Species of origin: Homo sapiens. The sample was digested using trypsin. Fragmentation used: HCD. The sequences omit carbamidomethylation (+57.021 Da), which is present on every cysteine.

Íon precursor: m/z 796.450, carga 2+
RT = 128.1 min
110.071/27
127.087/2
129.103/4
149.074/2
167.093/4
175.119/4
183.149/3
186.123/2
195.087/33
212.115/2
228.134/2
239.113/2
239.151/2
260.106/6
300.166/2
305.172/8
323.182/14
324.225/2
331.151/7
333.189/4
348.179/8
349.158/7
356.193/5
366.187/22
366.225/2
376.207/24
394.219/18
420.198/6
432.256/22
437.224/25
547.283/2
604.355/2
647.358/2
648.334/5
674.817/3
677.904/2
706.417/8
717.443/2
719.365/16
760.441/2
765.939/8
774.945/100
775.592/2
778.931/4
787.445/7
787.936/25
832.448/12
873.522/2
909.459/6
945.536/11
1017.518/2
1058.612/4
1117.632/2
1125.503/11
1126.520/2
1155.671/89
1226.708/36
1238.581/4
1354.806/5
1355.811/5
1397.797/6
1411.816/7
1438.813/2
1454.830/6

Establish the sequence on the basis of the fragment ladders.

Precursor neutral mass is 1590.885 Da (m/z 796.450, charge state 2+).

Start at 19.018 (water plus a proton) and follow the y series from the C-terminus:
y1 175.119: +156.101 = R
y3 333.189: +158.070 = a gap that could be A + S, or G + T
y4 432.256: +99.067 = V
y5 547.283: +115.027 = D
y6 648.334: +101.051 = T
y7 719.365: +71.031 = A
y8 832.448: +113.083 = L/I
y9 945.536: +113.088 = L/I
y10 1058.612: +113.076 = L/I
y11 1155.671: +97.059 = P
y12 1226.708: +71.037 = A
y13 1354.806: +128.098 = K
y14 1411.816: +57.010 = G
What is left from the last y ion to MH+: 180.08 = H with the terminal +43.01

b series, read from the N-terminus, beginning at a proton (1.007):
b ion 366.187: +365.180 = an unassigned stretch
b ion 437.224: +71.037 = A
b ion 647.358: +210.134 = a gap that could be L/I + P
b ion 760.441: +113.083 = L/I
b ion 873.522: +113.081 = L/I

These steps get as far as [Carbamyl]-HGKAPLLLATDV[gap 158.070]R, leaving the gaps open. Read L as L or I.

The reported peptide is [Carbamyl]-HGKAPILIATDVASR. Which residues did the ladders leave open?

The gap of 158.070 is AS, calculated 158.069.
Calculated mass 1590.884 Da; observed 1590.885 Da.

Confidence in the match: confident
Peak assignments: 1155.671 (y(11)); 1226.708 (y(12)); 110.071 (immonium H); 787.936 (p-NH3^2+); 437.224 (b(4)); 432.256 (y(4)); 366.187 (b(3)); 719.365 (y(7)); 832.448 (y(8)); 945.536 (y(9)); 348.179 (b(3)-H2O); 706.417 (y(14)^2+); 1411.816 (y(14)); 787.445 (p-H2O^2+); 349.158 (b(3)-NH3); 420.198 (b(4)-NH3); 1355.811 (y(13) isotope); 1354.806 (y(13)); 648.334 (y(6)); 175.119 (y(1)); 333.189 (y(3)); 1058.612 (y(10)); 873.522 (b(8)); 760.441 (b(7)); 186.123 (int(GK)); 677.904 (y(13)^2+); 647.358 (b(6)); 547.283 (y(5)); 324.225 (int(PIL))